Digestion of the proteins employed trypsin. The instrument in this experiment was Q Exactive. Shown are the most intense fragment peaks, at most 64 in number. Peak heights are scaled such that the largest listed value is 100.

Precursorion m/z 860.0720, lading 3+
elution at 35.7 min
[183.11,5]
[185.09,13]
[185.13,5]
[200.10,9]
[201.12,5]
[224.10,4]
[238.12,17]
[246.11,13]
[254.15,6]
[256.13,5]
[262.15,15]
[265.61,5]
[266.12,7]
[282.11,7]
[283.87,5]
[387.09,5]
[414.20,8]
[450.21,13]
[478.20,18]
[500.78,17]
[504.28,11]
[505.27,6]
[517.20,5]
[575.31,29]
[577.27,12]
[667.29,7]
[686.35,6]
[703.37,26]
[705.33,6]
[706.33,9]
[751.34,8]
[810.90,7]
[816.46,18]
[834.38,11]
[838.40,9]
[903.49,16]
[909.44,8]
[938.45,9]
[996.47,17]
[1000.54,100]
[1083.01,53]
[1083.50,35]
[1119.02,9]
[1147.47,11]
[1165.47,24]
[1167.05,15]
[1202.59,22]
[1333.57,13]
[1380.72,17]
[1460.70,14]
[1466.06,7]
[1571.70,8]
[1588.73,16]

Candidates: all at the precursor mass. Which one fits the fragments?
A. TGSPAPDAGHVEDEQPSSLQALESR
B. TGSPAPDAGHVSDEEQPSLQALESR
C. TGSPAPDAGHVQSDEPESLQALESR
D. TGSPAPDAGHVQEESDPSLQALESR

D, TGSPAPDAGHVQEESDPSLQALESR. b and y ions with a match: 11 for A, 13 for B, 12 for C and 15 for D.

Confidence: 99%
Annotated peaks:
int(SL-18): 183.11
int(SP): 185.09
int(AL): 185.13
int(QA): 200.10
int(SL): 201.12
int(SPA-18): 238.12
b3: 246.11
int(SPA): 256.13
y2: 262.15
int(AGH): 266.12
b5: 414.20
int(PDAGH): 478.20
y9(2+): 500.78
y4: 504.28
y5: 575.31
int(PDAGHV): 577.27
y6-17: 686.35
y6: 703.37
y7: 816.46
y8: 903.49
y9: 1000.54
y20(2+): 1083.01
y22(2+): 1167.05
y11: 1202.59
y13: 1460.70
y14-17: 1571.70
y14: 1588.73